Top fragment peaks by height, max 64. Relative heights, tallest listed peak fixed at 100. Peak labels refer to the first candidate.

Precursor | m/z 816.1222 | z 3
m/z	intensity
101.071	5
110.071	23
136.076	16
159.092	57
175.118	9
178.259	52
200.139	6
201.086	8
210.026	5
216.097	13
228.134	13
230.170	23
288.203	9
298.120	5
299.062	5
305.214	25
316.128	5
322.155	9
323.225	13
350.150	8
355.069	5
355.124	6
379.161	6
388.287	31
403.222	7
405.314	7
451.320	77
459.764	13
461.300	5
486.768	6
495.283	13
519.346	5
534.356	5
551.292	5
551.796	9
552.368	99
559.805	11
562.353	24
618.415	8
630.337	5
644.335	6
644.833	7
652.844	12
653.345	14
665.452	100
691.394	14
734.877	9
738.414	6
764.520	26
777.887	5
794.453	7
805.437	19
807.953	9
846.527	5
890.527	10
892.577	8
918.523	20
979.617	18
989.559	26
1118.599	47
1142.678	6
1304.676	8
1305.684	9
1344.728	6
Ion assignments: y1+ +K(tmtpro) 451.320 | y2+ +T 552.368 | y3+ +I 665.452 | y4+ +V 764.520 | y5+ +Q 892.577 | y6+ +S 979.617 | y7+ +Y 1142.678 | b2+ +K(tmtpro)E 562.353 | b3+ +E 691.394 | b4+ +N 805.437 | b4++ 403.222 | b5+ +L 918.523 | b5++ 459.764 | b6+ +A 989.559 | b6++ 495.283 | b7+ +E 1118.599 | b7++ 559.805 | b8+ +W 1304.676 | b8++ 652.844 | b10++ +YS 777.887 | b6-NH3++ 486.768 | b7-NH3++ 551.292 | b8-NH3++ 644.335 | a1+ 405.314 | a2+ 534.356 | a5+ 890.527 | NL-CO internal 200.139 | AE internal 201.086 | SQ internal 216.097 | NL internal 228.134 | EW-H2O internal 298.120 | EW internal 316.128 | WY-CO internal 322.155 | WY internal 350.150 | YSQ internal 379.161 | Imm-Q 101.071 | Imm-Y 136.076 | Imm-W 159.092 | intact tag 305.214 | b8-NH3++ isotope 644.833 | b8++ isotope 653.345 | b8+ isotope 1305.684
Top hit: K(tmtpro)EENLAEWYSQVITK(tmtpro) (confidence 0.98)
Formula: C99[13C]14H178N22[15N]4O33
Bonds covered: 13 of 14
Observed mass: 2445.345 Da

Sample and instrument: The specimen is from Mus musculus. Sample conditions: material: heart. The sample was digested using trypsin. These are HCD spectra acquired on Orbitrap Fusion Lumos.